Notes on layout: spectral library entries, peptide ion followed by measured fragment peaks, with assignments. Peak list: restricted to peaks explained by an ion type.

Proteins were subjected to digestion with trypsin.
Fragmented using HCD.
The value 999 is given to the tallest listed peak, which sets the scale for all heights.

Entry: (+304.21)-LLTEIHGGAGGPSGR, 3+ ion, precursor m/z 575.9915
102.055	90	imm E
110.072	999	imm H
112.087	31	imm R-NH3
158.093	49	y1-NH3
167.093	22	int. HG-CO
175.119	145	y1
195.088	88	int. HG
223.156	19	int. IH-CO
251.150	35	int. IH
252.109	27	int. HGG
305.215	50	intact tag
323.147	21	int. HGGA
390.304	51	a1
399.199	55	y4-NH3
416.226	34	y4
417.703	32	y10-H2O^2
418.299	229	b1
426.708	246	y10^2
456.221	31	y5-NH3
473.247	40	y5
506.312	28	b6^2
513.242	29	y6-NH3
530.269	109	y6
531.383	179	b2
534.822	23	b7^2
563.333	33	b8^2
601.306	66	y7
614.420	101	b3-H2O
632.431	158	b3
655.874	31	b11^2
658.327	232	y8
697.340	23	y9-H2O
698.322	51	y9-NH3
715.349	951	y9
733.478	84	a4
743.463	89	b4-H2O
761.473	571	b4
835.381	28	y10-NH3
846.562	46	a5
852.408	289	y10
874.557	179	b5
965.492	65	y11
1094.535	34	y12
1195.583	59	y13
1308.668	36	y14
ID confidence: near certain, 99%

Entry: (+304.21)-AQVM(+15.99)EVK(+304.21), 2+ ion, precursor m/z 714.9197
101.071	45	imm Q
102.055	60	imm E
305.215	167	intact tag
348.257	120	a1
376.252	338	b1
451.320	366	y1
476.315	65	a2
504.311	363	b2
550.389	180	y2
575.384	325	a3
603.379	260	b3
661.420	65	y3-H2O
679.432	125	y3
682.924	999	parent-CH4SO^2
686.416	116	b4-CH4SO
750.416	33	b4
762.468	245	y4-CH4SO
815.459	214	b5-CH4SO
826.467	50	y4
861.537	101	y5-CH4SO
879.457	84	b5
914.528	149	b6-CH4SO
925.536	34	y5
978.529	60	b6
989.597	75	y6-CH4SO
ID confidence: very likely, 90%

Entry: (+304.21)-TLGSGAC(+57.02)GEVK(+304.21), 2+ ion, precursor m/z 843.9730
305.215	511	intact tag
378.267	105	a1
406.262	629	b1
451.320	999	y1
491.351	89	a2
519.347	293	b2
550.388	301	y2
576.367	188	b3
635.406	62	a4
663.402	210	b4
720.421	140	b5
736.453	223	y4
763.460	68	a6
791.459	223	b6
896.484	178	y5
951.491	106	b7
952.496	120	b7+i
1024.540	120	y7
1137.555	229	b9
1168.592	132	y9
1236.620	109	b10
1281.678	105	y10
ID confidence: near certain, 99%

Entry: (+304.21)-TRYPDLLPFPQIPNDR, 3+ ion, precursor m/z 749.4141
120.081	116	imm F
136.076	80	imm Y
158.093	80	y1-NH3
175.119	780	y1
212.103	77	int. PN
213.087	100	int. PD
217.134	237	int. PF-CO
226.119	368	int. PQ
245.129	110	int. PF
281.686	127	b2^2
305.215	91	intact tag
327.130	87	int. PND
339.203	159	int. PQI
420.222	173	y7^2
469.257	999	b5^2
484.216	275	y4-NH3
501.242	397	y4
525.799	190	b6^2
582.342	303	b7^2
614.326	163	y5
630.868	166	b8^2
704.402	176	b9^2
708.402	267	b3-NH3
742.386	99	y6
816.957	82	b11^2
817.461	94	b11^2+i
839.438	697	y7
920.480	149	b5-NH3
937.508	247	b5
986.507	121	y8
1050.600	148	b6
1083.559	565	y9
1135.684	155	a7
1163.677	173	b7
1196.644	75	y10
1309.728	232	y11
1310.732	271	y11+i
1521.810	76	y13
1522.813	88	y13+i
ID confidence: near certain, 99%